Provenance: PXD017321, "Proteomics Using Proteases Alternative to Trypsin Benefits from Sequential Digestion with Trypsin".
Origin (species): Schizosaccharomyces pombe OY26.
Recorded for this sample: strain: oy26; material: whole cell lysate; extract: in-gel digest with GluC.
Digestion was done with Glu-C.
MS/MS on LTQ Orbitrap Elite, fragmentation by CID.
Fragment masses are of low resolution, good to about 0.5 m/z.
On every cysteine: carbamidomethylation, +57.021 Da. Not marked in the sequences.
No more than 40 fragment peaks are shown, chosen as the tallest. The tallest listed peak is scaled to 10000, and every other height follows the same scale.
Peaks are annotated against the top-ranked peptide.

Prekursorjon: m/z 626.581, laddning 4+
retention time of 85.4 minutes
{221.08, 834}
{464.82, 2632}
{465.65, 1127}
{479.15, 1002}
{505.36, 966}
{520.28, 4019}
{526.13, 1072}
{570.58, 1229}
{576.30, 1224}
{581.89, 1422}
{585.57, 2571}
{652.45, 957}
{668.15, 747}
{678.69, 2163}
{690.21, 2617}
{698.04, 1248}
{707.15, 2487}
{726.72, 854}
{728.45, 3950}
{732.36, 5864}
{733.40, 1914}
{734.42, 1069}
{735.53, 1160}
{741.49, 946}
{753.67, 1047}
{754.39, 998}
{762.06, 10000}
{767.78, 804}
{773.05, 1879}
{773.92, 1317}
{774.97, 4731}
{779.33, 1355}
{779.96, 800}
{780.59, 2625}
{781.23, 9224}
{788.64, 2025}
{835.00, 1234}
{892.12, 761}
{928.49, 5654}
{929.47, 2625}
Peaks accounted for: 221.08 is b2, 464.82 is y8^2, 526.13 is b15^3, 581.89 is b11^2, 728.45 is y20^3, 732.36 is y6, 733.40 is y6 13C, 735.53 is y13^2, 762.06 is y21^3, 781.23 is y22^3, 788.64 is b15^2, 835.00 is y15^2, 928.49 is y8, 929.47 is y8 13C
ID: YGTDLTALAKQGKLDPVIGREEE
Conf.: 0.90
Modified residues: none; Calculated mass: 2502.2966 Da; Cleavages seen: 8 of 22; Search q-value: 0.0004; Residues whose order the peaks leave open: D4-L8, A9-K10, G12-D15, P16-V17, I18-E23